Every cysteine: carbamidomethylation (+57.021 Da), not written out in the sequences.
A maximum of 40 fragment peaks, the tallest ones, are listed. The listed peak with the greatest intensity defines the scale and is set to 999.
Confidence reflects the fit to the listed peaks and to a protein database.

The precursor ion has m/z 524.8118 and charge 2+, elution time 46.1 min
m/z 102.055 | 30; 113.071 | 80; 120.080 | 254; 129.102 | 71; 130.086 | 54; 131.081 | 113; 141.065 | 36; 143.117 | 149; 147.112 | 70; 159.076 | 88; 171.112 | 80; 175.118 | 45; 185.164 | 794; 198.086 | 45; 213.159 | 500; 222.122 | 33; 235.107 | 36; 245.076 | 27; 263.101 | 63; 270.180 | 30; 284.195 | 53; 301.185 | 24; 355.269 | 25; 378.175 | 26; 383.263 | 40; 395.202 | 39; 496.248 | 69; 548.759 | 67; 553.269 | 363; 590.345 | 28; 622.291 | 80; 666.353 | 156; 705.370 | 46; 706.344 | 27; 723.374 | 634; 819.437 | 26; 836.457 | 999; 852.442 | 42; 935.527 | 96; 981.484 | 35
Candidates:
#1 IVLGLGTYGR (99%)
Mods: none; Chemical formula: C48H81N13O13; Monoisotopic mass: 1047.6077 Da; Precursor mass error: +1.3 ppm
Fragment assignments:
mz,ion
175.12,y1 +R
395.20,y3 +YG
496.25,y4 +T
553.27,y5 +G
666.35,y6 +L
723.37,y7 +G
836.46,y8 +L
935.53,y9 +V
213.16,b2 +IV
383.26,b4 +LG
378.18,y3-NH3
705.37,y7-H2O
706.34,y7-NH3
819.44,y8-NH3
185.16,a2
355.27,a4
131.08,internal GT-CO
141.07,internal GT-H2O
143.12,internal LG-CO
159.08,internal GT
171.11,internal LG
270.18,internal VLG
284.20,internal LGL

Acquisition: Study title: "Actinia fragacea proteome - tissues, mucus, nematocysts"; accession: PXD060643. Source organism: Actinia fragacea. Recorded for this sample: extract: SDT buffer protein extract, trypsin digest. The digest was prepared with trypsin. Measurements were performed with Q Exactive HF as the instrument.